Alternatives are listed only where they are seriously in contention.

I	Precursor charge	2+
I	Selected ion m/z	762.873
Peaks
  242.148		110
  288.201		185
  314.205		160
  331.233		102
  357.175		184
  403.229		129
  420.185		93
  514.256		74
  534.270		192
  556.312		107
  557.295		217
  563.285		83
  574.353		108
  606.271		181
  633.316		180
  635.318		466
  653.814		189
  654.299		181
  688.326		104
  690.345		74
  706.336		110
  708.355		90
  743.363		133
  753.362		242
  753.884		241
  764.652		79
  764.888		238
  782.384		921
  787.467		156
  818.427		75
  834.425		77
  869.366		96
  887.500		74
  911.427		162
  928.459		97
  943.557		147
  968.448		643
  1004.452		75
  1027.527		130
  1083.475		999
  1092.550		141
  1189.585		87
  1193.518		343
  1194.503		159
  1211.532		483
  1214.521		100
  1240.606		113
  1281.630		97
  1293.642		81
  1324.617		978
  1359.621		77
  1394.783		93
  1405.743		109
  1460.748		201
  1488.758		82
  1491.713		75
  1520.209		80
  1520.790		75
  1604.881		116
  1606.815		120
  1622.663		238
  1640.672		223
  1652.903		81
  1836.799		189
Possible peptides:
* SLLQDGEFTMDLR (99%)
Molecular formula: C65H105N17O23S
Calculated mass: 1523.7290 Da
Explained intensity: 55%
Cleavages seen: 10 of 12
From protein: Profilin-1 (Pfn1, P62962)
Organism: Mus musculus
Observed mass: 1523.731 Da
Peak annotations: 288.201 [y2+], 403.229 [y3+], 534.270 [y4+], 635.318 [y5+], 782.384 [y6+], 911.427 [y7+], 968.448 [y8+], 1083.475 [y9+], 1211.532 [y10+], 606.271 [y10++], 1324.617 [y11+], 314.205 [b3+], 557.295 [b5+], 1193.518 [y10-H2O+], 1194.503 [y10-NH3+], 654.299 [y11-NH3++], 242.148 [int LQ], 357.175 [int LQD]

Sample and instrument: This sample is of Mus musculus origin. Recorded for this sample: treatment: proximity-dependent biotinylation of Lima1 interactors; extract: anti-biotin antibody enrichment of biotinylated peptides. The peptides result from digestion with trypsin. Spectra from timsTOF Pro. The peak lists were processed by MaxQuant, which moves fragments of known charge to their 1+ m/z.